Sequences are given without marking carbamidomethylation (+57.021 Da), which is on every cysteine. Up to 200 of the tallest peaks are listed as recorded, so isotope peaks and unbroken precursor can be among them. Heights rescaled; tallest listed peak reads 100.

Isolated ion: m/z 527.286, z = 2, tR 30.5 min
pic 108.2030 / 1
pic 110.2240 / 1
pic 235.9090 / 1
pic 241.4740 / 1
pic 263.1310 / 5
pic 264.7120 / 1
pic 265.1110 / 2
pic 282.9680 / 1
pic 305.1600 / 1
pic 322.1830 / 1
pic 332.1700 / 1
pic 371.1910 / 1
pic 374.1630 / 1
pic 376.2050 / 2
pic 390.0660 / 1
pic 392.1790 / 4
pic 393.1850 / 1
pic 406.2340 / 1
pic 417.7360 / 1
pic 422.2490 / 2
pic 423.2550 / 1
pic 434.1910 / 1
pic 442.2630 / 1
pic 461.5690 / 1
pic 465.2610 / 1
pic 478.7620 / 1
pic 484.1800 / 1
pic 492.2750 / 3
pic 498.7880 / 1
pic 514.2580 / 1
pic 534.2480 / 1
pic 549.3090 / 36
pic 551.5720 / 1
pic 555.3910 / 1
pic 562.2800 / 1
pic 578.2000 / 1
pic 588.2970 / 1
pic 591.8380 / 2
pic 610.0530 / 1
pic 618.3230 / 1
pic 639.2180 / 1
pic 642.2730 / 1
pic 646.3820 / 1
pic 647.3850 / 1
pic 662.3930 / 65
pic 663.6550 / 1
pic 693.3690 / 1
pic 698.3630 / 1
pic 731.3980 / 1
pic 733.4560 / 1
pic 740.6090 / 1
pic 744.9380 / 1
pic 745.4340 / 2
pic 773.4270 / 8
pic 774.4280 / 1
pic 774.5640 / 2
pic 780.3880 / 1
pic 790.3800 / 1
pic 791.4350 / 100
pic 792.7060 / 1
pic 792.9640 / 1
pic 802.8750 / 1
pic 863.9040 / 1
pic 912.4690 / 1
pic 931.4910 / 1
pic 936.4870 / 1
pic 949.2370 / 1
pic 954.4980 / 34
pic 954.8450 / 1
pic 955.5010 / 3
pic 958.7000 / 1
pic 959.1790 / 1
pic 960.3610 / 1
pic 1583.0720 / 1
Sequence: VYELGAVFR [confident]
Formula: C50H76N12O13
Explained intensity: 84%
Backbone bonds with an ion: 6 of 8
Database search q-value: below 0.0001
Protein: Aspartate--tRNA ligase, cytoplasmic (PDIGIT_LOCUS4594, A0A9W4XK82)
Location: 446-454
Protein's organism: Periconia digitata
Stretches of unproven order: A6-V7, F8-R9
Annotation: [(322.1830, "y2"), (549.3090, "y5"), (662.3930, "y6"), (791.4350, "y7"), (954.4980, "y8"), (392.1790, "b3"), (562.2800, "b5"), (305.1600, "y2-NH3"), (773.4270, "y7-H2O"), (936.4870, "y8-H2O"), (371.1910, "ELGA internal"), (393.1850, "b3 iso1"), (774.4280, "y7-H2O iso1"), (955.5010, "y8 iso1")]

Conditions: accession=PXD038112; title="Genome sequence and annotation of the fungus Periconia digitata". The sample comes from Periconia digitata. Sample details: strain: Y3 (CNCM I-4278); material: mycelium. Peptides were generated by digestion with trypsin. Acquisition instrument: timsTOF Pro.